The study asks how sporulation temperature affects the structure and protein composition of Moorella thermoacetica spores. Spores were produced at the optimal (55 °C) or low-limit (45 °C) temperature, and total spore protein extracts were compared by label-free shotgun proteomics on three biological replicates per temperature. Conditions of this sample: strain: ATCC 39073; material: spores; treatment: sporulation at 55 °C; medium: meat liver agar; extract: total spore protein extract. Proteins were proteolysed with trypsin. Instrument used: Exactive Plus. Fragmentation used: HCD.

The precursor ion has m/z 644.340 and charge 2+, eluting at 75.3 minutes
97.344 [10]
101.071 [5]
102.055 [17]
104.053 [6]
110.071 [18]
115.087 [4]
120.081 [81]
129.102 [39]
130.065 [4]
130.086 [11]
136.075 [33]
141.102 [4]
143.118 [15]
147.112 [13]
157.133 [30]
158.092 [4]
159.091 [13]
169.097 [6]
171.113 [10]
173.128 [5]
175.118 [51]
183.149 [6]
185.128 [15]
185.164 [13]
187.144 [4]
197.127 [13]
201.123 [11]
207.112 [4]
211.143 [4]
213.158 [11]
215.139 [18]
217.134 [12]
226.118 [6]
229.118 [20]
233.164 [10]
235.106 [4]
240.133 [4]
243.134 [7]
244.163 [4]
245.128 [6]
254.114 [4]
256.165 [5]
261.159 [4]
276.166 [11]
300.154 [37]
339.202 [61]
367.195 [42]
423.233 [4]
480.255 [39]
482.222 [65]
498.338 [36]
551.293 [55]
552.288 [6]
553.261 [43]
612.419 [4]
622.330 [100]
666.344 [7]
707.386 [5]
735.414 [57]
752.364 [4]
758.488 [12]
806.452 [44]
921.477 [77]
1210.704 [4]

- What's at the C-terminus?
  The residue is arginine (R).

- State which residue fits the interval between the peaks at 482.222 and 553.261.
  Observed difference: 71.039. Matching residue: alanine (A). Residue mass: 71.037.

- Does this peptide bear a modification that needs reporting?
  Yes, the peptide is modified: cyclisation to pyroglutamate on the N-terminus.

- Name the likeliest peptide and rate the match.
  [-17.0265]-QAAIDALAAGFTR - 99%

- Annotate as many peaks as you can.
  y1 at 175.118, y2 at 276.166, y3 at 423.233, y4 at 480.255, y5 at 551.293, y6 at 622.330, y7 at 735.414, y8 at 806.452, y9 at 921.477, b3 at 254.114, b4 at 367.195, b5 at 482.222, b6 at 553.261, b7 at 666.344, y1-NH3 at 158.092, a3 at 226.118, a4 at 339.202, AI-CO internal at 157.133, AI internal at 185.128, ID-CO internal at 201.123, ID internal at 229.118, AAI internal at 256.165, AID internal at 300.154, imm(Q) at 101.071, imm(F) at 120.081

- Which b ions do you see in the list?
  b3, b4, b5, b6 and b7.

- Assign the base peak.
  m/z 622.330 corresponds to y6, i.e. the last 6 residues (AAGFTR), charge 1+.

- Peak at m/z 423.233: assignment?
  Peak at m/z 423.233, assigned y3: the last 3 residues (FTR), charge 1+.

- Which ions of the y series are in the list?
  y1, y2, y3, y4, y5, y6, y7, y8 and y9.